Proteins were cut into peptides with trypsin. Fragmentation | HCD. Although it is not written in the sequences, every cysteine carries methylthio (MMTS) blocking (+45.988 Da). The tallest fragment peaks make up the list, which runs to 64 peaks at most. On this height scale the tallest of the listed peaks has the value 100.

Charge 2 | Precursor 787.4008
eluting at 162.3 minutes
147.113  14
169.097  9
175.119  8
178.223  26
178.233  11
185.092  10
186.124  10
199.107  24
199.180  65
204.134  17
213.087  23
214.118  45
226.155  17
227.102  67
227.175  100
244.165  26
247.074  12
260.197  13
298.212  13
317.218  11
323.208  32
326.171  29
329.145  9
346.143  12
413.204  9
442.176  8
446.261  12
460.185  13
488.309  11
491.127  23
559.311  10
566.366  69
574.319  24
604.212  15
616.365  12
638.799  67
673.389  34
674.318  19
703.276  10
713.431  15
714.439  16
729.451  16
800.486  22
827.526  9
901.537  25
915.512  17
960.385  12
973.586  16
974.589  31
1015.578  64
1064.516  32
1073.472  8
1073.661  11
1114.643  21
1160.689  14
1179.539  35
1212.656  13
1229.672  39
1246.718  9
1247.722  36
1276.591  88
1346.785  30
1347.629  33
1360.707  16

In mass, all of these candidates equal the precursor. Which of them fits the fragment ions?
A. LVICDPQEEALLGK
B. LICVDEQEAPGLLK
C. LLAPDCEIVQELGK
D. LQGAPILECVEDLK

LLAPDCEIVQELGK, option C.

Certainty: very strong
Peak assignments:
147.113: y1
186.124: y2-H2O
199.180: a2
204.134: y2
227.175: b2
298.212: b3
317.218: y3
446.261: y4
491.127: int. PDCE
574.319: y5
604.212: int. PDCEI
638.799: y11++
673.389: y6
674.318: y12++
703.276: int. PDCEIV
915.512: y8
1064.516: y9
1179.539: y10
1276.591: y11
1347.629: y12